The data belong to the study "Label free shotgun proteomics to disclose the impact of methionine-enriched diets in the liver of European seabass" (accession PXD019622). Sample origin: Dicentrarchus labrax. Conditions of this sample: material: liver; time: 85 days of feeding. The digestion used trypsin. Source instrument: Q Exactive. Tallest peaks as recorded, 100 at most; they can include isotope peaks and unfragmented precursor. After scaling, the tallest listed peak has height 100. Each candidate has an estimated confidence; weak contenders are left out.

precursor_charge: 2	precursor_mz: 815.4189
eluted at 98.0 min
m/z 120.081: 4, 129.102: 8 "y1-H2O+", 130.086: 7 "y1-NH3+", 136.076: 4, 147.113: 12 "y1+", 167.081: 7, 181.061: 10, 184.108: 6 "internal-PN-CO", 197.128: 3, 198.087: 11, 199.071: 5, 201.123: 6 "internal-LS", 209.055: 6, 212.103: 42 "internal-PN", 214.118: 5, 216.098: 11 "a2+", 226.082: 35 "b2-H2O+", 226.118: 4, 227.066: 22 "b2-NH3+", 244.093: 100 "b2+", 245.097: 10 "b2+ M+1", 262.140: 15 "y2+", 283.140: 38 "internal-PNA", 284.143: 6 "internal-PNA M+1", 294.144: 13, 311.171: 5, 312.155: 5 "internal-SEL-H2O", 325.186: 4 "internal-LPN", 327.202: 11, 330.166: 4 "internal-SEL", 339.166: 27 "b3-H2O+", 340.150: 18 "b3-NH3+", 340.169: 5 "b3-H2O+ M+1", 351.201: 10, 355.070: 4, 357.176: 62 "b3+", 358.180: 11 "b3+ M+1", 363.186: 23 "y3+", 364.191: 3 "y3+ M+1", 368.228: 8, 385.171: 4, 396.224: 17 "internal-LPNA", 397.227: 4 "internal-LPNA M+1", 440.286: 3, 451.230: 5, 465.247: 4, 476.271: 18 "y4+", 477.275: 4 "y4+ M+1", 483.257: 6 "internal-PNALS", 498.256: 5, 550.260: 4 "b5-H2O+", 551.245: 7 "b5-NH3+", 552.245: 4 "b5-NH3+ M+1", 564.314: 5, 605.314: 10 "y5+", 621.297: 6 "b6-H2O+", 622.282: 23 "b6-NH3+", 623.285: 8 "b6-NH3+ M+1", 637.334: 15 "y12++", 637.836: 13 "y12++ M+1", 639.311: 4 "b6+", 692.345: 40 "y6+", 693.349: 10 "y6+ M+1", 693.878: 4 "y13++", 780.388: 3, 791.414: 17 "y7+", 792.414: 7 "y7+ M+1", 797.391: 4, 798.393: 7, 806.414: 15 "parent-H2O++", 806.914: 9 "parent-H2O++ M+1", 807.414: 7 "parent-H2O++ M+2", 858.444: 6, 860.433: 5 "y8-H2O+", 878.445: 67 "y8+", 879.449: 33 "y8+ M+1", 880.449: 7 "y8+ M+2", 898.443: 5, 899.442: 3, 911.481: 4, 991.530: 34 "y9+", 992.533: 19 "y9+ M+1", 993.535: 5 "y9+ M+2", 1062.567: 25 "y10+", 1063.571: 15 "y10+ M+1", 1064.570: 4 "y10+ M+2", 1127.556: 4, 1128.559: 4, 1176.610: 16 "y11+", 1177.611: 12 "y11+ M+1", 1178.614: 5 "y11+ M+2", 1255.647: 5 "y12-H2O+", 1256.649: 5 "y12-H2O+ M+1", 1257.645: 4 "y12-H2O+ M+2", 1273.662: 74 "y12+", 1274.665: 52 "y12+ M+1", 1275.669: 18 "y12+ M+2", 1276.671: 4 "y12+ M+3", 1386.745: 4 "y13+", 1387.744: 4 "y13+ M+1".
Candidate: QDLPNALSVSELTDK [0.99]
Formula: C69H116N18O27; Precursor mass error: -1.5 ppm; Share of listed intensity explained: 87%; Bonds covered: 13 of 14; From protein: ADP-ribosylation factor (LOC127352751, A0A8P4G7B2); Location: 128-142; Taxon: Dicentrarchus labrax; Residues whose order the peaks leave open: Q1-D2